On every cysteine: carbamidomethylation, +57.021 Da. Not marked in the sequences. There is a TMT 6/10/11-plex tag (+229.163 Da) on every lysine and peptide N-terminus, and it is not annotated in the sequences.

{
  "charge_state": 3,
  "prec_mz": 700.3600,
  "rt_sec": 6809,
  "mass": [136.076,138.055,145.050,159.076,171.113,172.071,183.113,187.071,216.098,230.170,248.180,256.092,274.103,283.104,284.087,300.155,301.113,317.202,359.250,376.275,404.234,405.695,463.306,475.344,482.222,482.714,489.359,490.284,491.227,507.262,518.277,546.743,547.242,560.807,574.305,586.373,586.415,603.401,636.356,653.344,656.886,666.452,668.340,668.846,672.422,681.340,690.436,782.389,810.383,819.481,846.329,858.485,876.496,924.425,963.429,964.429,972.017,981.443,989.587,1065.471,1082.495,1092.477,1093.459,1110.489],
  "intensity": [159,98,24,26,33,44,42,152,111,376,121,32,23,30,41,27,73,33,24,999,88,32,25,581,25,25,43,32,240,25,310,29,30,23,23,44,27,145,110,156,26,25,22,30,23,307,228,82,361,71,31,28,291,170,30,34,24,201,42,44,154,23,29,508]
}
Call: SSNYENGEIGESQVK
Confidence: 99%
PTMs: only the fixed ones
Formula: C83[13C]8H145N21[15N]2O33
Share of listed intensity explained: 84%
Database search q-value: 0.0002
Species: Homo sapiens
Residues whose order the peaks leave open: none
Peaks accounted for: 136.076 is immonium Y; 159.076 is internal GE-CO; 171.113 is internal IG; 172.071 is internal NG; 187.071 is internal GE; 216.098 is internal SQ; 230.170 is cleaved tag; 256.092 is internal GES-H2O; 274.103 is internal GES; 283.104 is internal ENG-H2O; 300.155 is internal GEI; 301.113 is internal ENG; 317.202 is b1; 359.250 is y1-NH3; 376.275 is y1; 404.234 is b2; 475.344 is y2; 490.284 is a3; 518.277 is b3; 586.373 is y3-NH3; 603.401 is y3; 653.344 is a4; 672.422 is y4-H2O; 681.340 is b4; 690.436 is y4; 782.389 is y12-H2O(2+); 810.383 is b5; 819.481 is y5; 858.485 is y6-H2O; 876.496 is y6; 924.425 is b6; 963.429 is b7-H2O; 964.429 is b7-NH3; 981.443 is b7; 989.587 is y7; 1082.495 is a8; 1092.477 is b8-H2O; 1093.459 is b8-NH3; 1110.489 is b8

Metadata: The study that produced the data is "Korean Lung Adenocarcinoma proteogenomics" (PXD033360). The sample comes from Homo sapiens. Conditions of this sample: material: lung tissue; clinical group: never-smoker lung adenocarcinoma without EGFR or ALK alteration; extract: tryptic peptides, high-pH reversed-phase fraction, global proteome; fraction: 16. Proteins were digested with trypsin. MS instrument: Q Exactive | fragmentation: HCD.